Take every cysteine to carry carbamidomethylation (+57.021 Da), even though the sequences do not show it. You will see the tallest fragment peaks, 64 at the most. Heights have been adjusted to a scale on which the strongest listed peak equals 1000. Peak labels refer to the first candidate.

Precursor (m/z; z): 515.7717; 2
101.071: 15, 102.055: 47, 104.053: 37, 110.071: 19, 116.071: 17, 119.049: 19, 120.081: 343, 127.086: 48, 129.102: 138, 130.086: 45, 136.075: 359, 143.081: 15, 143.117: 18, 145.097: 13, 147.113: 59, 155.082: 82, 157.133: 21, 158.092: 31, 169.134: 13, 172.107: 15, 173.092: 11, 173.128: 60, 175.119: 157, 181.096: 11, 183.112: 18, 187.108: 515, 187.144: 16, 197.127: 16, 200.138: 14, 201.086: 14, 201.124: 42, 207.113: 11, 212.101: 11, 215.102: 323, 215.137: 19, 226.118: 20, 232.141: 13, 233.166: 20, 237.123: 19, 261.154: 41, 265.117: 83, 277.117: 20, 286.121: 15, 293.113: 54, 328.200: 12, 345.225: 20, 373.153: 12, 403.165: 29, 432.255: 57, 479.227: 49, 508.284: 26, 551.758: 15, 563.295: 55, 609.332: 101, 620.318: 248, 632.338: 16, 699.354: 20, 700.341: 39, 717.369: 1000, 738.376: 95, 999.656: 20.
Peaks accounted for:
104.053 → immonium M
127.086 → internal-PG-CO
155.082 → internal-PG
158.092 → y1-NH3
169.134 → internal-VP-CO
175.119 → y1
187.108 → a2
197.127 → internal-VP
215.102 → b2
286.121 → internal-PGM
328.200 → y3-NH3
345.225 → y3
373.153 → internal-PGMS
432.255 → y4
563.295 → y5
620.318 → y6
699.354 → y7-H2O
700.341 → y7-NH3
717.369 → y7
Shortlist:
1. DVVPGMSGIR - 99%
Modifications: none; Theoretical neutral mass: 1029.5277 Da; Intensity explained: 58%; Bond coverage: 7 of 9; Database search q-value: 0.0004; Source protein: PPM-type phosphatase domain-containing protein (HMPREF9195_01703, A0AA87NQ92); Position in protein: 132-141

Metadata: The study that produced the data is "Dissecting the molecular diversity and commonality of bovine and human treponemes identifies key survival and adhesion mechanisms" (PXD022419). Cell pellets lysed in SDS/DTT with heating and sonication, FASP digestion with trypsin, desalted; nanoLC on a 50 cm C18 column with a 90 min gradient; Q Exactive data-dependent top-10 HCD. Conditions of this sample: material: cell pellet. For digestion, trypsin was used. Spectrometer: Q Exactive.